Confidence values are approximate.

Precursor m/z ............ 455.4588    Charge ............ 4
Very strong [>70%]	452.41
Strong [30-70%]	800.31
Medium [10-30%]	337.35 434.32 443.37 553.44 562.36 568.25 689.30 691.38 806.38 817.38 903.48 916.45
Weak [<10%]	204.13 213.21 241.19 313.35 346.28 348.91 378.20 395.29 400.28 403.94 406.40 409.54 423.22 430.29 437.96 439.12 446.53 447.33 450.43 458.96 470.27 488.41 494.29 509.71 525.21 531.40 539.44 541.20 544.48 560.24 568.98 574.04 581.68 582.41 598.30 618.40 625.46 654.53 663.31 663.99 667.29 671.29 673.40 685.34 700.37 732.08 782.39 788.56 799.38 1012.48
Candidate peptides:
1. VQEHYGSDPDEKTEGK [0.99]
Modifications: none
Theoretical neutral mass: 1817.8068 Da
Intensity explained: 41%
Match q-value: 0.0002
Measured neutral mass: 1817.806 Da
Fragment assignments: y2 = 204.13 | y4 = 434.32 | y8-H2O(2+) = 443.37 | y8(2+) = 452.41 | b4 = 494.29 | y10(2+) = 553.44 | y5 = 562.36 | y12(2+) = 663.31 | y6-H2O = 673.40 | y6 = 691.38 | b14-H2O(2+) = 799.38 | y7 = 806.38 | y8 = 903.48 | b8 = 916.45

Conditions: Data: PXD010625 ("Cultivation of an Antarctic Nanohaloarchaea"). The sample: run type: fraction series; organism: Candidatus Nanohaloarchaeum antarcticus with Halorubrum lacusprofundi (enrichment co-culture); material: cells (whole cell protein extract); extract: SDS-PAGE gel slice, in-gel trypsin digest; fraction: gel slice 95-175 kDa. Protease: trypsin. Which instrument? Orbitrap Fusion Lumos. The fragment scans are low resolution (about ±0.5 m/z).